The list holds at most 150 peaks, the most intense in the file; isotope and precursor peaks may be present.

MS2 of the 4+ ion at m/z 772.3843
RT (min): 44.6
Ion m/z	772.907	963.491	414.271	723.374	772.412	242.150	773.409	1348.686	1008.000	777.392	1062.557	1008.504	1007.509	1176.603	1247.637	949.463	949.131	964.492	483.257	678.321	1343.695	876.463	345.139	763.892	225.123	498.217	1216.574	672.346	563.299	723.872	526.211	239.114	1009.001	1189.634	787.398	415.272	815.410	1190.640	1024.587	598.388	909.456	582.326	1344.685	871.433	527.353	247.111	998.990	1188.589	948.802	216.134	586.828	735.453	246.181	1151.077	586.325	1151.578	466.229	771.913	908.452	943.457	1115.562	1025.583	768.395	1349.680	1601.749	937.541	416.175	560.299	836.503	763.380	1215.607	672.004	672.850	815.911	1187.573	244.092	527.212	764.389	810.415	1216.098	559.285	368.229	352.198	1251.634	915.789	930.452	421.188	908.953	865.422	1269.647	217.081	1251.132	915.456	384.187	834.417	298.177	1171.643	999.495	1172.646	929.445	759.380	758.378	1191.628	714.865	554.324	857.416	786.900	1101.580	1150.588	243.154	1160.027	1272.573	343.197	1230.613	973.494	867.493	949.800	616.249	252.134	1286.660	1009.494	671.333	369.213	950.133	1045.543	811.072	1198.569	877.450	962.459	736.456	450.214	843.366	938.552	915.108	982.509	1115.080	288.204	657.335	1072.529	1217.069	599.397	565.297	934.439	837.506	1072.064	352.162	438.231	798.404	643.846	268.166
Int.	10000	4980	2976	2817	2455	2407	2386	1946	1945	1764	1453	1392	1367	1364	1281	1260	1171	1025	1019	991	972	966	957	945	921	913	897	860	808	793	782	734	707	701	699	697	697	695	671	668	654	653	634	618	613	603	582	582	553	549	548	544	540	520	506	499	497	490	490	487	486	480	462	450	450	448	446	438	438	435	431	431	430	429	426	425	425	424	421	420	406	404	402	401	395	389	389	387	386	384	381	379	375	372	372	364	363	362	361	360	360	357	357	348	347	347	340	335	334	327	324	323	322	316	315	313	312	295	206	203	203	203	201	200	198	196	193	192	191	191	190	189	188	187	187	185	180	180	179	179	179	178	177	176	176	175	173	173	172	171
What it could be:
1. LQTDQAEASKPTWGTQGDFSTTHALPAVK selected as M+1 | 45%
2. LQTDQ[Deamidated]AEASKPTWGTQGDFSTTHALPAVK | 10%
3. something unlisted | 45%
Interpreted peaks (best match): 414.271 (y(4)), 242.150 (b(2)), 1062.557 (y(20)-H2O++), 1007.509 (y(19)++), 949.463 (y(27)+++ 2nd isotope), 949.131 (y(27)+++ isotope), 1343.695 (y(13)), 345.139 (internal QTD), 225.123 (b(2)-NH3), 672.346 (y(13)++), 787.398 (y(15)++ isotope), 415.272 (y(4) isotope), 815.410 (y(16)++), 1024.587 (y(10)), 598.388 (y(6)), 909.456 (y(17)++ 2nd isotope), 527.353 (y(5)), 998.990 (y(19)-NH3++), 948.802 (y(27)+++), 586.828 (y(11)++ isotope), 735.453 (y(7)), 246.181 (y(2)), 586.325 (y(11)++), 908.452 (y(17)++), 1025.583 (y(10) isotope), 937.541 (y(9)), 416.175 (internal TDQA), 836.503 (y(8)), 672.004 (y(19)+++), 672.850 (y(13)++ isotope), 815.911 (y(16)++ isotope), 810.415 (y(23)+++), 368.229 (y(7)++), 908.953 (y(17)++ isotope), 1269.647 (y(12)-NH3), 1171.643 (y(11)), 999.495 (y(19)-NH3++ isotope), 1172.646 (y(11) isotope), 857.416 (b(8)), 786.900 (y(15)++), 1150.588 (y(22)++), 243.154 (b(2) isotope), 343.197 (b(3)), 949.800 (y(27)+++ 3rd isotope), 1286.660 (y(12)), 736.456 (y(7) isotope), 938.552 (y(9) isotope), 915.108 (y(26)+++), 1115.080 (y(21)++), 1072.529 (b(10)), 599.397 (y(6) isotope), 837.506 (y(8) isotope), 643.846 (y(12)++), 268.166 (internal PAV)

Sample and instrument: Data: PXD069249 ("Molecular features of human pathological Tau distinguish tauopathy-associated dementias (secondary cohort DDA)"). The material is from Homo sapiens. Experimental condition: material: brain tissue, Brodmann area 39; extract: sarkosyl-insoluble fraction; clinical group: progressive supranuclear palsy. For digestion, trypsin was used. Instrument used: Q Exactive HF. Fragmentation used: HCD.